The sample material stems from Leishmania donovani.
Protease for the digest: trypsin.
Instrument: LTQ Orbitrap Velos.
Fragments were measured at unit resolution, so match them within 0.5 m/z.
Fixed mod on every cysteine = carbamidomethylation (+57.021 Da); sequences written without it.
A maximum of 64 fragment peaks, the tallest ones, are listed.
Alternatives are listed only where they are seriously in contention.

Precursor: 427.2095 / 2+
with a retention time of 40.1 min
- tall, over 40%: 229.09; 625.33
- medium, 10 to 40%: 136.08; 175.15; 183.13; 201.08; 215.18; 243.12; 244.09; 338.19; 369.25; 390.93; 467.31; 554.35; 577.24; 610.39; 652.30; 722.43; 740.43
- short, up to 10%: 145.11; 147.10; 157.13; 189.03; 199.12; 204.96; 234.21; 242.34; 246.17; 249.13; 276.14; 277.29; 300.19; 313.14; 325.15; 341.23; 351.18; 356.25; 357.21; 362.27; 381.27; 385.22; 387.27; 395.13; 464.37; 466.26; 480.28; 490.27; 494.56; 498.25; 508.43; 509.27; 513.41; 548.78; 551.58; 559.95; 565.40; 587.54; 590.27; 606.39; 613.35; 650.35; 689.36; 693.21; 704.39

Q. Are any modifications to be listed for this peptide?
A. Nope.

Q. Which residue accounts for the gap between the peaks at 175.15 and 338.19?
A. The step is 163.04; tyrosine (Y) has residue mass 163.06 and matches it.

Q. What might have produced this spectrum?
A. IDASEYR (very high, 99%)

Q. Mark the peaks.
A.
175.15  y1
338.19  y2
467.31  y3
554.35  y4
625.33  y5
740.43  y6
229.09  b2
300.19  b3
387.27  b4
157.13  y1-H2O
722.43  y6-H2O
369.25  b4-H2O
498.25  b5-H2O
201.08  a2
136.08  immonium Y

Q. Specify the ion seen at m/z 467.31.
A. What appears at m/z 467.31 is y3, namely the last 3 residues (EYR), charge 1+.

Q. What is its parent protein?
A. Thioredoxin family protein (CGC20_19865, A0A504XLI3), residues 761 to 767; it is shared, with other genes numbering 2.

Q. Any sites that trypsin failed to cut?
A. Missed sites: 0.